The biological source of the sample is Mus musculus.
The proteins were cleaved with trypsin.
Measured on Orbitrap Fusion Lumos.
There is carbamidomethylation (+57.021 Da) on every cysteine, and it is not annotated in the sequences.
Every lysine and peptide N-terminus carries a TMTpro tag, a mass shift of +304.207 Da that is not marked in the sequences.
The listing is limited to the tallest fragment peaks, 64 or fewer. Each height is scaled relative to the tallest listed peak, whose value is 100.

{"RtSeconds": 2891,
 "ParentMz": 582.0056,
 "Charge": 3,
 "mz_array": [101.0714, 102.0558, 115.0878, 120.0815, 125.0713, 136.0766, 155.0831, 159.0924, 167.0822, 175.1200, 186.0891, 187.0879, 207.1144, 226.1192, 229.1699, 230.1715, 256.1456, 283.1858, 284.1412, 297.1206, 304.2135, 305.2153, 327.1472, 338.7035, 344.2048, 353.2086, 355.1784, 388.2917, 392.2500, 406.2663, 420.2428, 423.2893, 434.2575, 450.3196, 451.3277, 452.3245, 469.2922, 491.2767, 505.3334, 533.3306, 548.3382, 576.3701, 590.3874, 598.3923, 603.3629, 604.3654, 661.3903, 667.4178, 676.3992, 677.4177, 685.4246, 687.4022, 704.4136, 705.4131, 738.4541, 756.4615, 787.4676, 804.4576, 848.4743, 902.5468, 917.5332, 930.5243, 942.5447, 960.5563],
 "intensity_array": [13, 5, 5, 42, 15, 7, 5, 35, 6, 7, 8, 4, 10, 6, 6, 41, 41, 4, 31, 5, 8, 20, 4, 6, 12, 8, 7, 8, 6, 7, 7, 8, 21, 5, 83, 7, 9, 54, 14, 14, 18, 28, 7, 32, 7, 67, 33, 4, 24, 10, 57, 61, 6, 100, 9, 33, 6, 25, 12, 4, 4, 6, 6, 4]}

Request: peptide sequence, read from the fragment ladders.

The precursor ion (m/z 582.0056, charge 3+) has a neutral mass of 1742.995 Da.

Here is the y series, read from the C-terminus and starting from water plus a proton (19.018):
y2 598.3923: +579.3745 = maybe F + K(+304.21); order not shown
y3 685.4246: +87.0323 = S
y4 756.4615: +71.0369 = A
y5 942.5447: +186.0832 = W
Going from the last y ion to the whole peptide (MH+): 801.46 = residues not identified by this step

With a proton (1.007) as the starting point, the b ladder from the N-terminus reads:
b1 434.2575: +433.2502 = E with the terminal +304.21
b2 491.2767: +57.0192 = G
b3 604.3654: +113.0887 = L/I
b4 705.4131: +101.0477 = T

b 705.4131 plus y 942.5447 differs from the neutral mass plus two protons by 97.05 = P

These singly charged ions give only part of the sequence: EGLTPWAS{579.3745}. Leu and Ile weigh the same, so both are written L.

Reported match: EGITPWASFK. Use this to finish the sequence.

- FK(tmtpro): calculated 579.371, observed 579.3745
Peptide mass: 1742.985 Da (calculated).

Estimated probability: 99%
Fragment matches: {"imm E": 102.0558, "imm F": 120.0815, "imm W": 159.0924, "int PW-CO": 256.1456, "int PW": 284.1412, "intact tag": 305.2153, "int PWA": 355.1784, "a1+": 406.2663, "b1+": 434.2575, "b2+": 491.2767, "a3+": 576.3701, "y2+": 598.3923, "b3+": 604.3654, "y3-H2O+": 667.4178, "a4+": 677.4177, "y3+": 685.4246, "b4-H2O+": 687.4022, "b4+": 705.4131, "y4-H2O+": 738.4541, "y4+": 756.4615, "y5+": 942.5447}